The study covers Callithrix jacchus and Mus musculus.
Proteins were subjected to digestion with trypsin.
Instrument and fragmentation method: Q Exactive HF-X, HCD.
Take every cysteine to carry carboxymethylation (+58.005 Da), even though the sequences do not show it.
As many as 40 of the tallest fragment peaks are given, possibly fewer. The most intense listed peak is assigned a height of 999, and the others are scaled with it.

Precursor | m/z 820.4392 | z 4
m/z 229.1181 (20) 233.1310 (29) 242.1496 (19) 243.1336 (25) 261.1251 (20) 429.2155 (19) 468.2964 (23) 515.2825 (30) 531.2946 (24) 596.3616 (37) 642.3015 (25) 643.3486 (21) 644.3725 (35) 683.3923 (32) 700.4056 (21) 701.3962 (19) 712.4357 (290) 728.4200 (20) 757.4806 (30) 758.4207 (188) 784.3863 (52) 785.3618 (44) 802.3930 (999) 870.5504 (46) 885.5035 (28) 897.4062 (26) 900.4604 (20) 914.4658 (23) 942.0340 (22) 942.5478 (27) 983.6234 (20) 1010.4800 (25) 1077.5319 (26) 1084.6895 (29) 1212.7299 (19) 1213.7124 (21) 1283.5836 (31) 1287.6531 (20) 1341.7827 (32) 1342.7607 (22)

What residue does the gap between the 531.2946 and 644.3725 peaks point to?
The distance between the peaks is 113.0779, which fits the residue mass of leucine or isoleucine (L/I), 113.0841.

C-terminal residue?
K = lysine.

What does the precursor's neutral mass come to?
3277.728 Da, the result of (m/z minus 1.00728) times 4.

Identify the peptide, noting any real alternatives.
- M[+15.9949]IEKYESLASDLLEWIEQTIIILNNRK	almost certain

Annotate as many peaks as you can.
a2 (233.1310); b2 (261.1251); y4 (531.2946); b11^2 (642.3015); y5 (644.3725); y6 (757.4806); y7 (870.5504); y14^2 (885.5035); b7 (897.4062); y15^2 (942.0340); y8 (983.6234); b8 (1010.4800); y9 (1084.6895); y10 (1212.7299); b11 (1283.5836); y11 (1341.7827)

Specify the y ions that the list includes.
y4, y5, y6, y7, y8, y9, y10, y11, y14 and y15.

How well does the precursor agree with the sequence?
m/z (calc) = 820.4390; error = +0.3 ppm.

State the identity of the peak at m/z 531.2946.
Peak at m/z 531.2946, assigned y4: the last 4 residues (NNRK), charge 1+.